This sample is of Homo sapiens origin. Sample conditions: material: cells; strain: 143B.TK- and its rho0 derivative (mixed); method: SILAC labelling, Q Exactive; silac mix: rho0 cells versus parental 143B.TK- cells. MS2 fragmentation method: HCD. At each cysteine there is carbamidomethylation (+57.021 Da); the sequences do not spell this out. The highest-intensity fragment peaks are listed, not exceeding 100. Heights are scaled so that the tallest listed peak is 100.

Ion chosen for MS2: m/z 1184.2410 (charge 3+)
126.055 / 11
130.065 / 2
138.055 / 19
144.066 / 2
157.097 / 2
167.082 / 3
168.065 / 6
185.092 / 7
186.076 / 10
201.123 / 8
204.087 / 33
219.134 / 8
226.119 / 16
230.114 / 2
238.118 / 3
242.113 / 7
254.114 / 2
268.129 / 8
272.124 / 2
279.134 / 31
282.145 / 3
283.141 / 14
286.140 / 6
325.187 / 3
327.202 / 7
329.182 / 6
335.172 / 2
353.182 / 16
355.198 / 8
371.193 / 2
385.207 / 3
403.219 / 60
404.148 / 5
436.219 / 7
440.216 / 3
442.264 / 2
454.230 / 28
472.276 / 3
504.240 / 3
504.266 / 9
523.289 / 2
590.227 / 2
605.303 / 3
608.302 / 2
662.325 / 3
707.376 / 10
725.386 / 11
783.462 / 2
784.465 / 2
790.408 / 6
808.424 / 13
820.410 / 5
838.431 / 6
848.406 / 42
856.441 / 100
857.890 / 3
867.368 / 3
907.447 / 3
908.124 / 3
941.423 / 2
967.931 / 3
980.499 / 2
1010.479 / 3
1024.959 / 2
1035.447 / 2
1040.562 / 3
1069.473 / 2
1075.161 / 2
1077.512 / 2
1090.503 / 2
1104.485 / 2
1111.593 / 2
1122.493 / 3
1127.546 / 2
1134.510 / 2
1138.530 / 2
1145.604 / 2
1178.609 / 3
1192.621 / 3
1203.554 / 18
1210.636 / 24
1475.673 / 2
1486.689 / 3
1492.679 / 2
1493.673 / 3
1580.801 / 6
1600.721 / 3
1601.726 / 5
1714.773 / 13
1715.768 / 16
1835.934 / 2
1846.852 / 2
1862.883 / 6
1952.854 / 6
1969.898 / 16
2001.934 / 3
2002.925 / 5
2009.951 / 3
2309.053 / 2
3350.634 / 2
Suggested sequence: PGQPPQGWPGSNPWNNPSAPSSVPSGLPPSATPSTV picked at isotope +1, highly likely
Modified residues: none
Molecular formula: C158H233N43O51
Explained intensity: 61%
Species: Homo sapiens
Order not shown by the fragments: P1-Q3, P4-Q6, P9-N12, P13-W14, P17-A19, P20-V23, P24-L27, P28-A31, P33-S34, T35-V36
Assignments:
* 157.097 = int. PS-CO
* 167.082 = int. PS-H2O
* 185.092 = int. PS
* 201.123 = y2-H2O
* 219.134 = y2
* 226.119 = int. QP
* 242.113 = int. PGS
* 254.114 = int. PSS-H2O
* 268.129 = int. TPS-H2O
* 272.124 = int. PSS
* 282.145 = int. PPS
* 283.141 = b3
* 286.140 = int. TPS
* 353.182 = int. PSAP
* 355.198 = int. PSGL
* 371.193 = int. PSSV
* 385.207 = y4-H2O
* 403.219 = y4
* 440.216 = int. PSAPS
* 454.230 = int. PPSAT
* 504.266 = y5
* 605.303 = b6
* 662.325 = b7
* 820.410 = a8
* 838.431 = y9-H2O
* 848.406 = b8
* 856.441 = y9
* 1192.621 = y13-H2O
* 1203.554 = b12
* 1210.636 = y13
* 1486.689 = b14
* 1600.721 = b15
* 1601.726 = b15 iso1
* 1714.773 = b16
* 1715.768 = b16 iso1
* 1835.934 = y20
* 1952.854 = b19-NH3
* 1969.898 = b19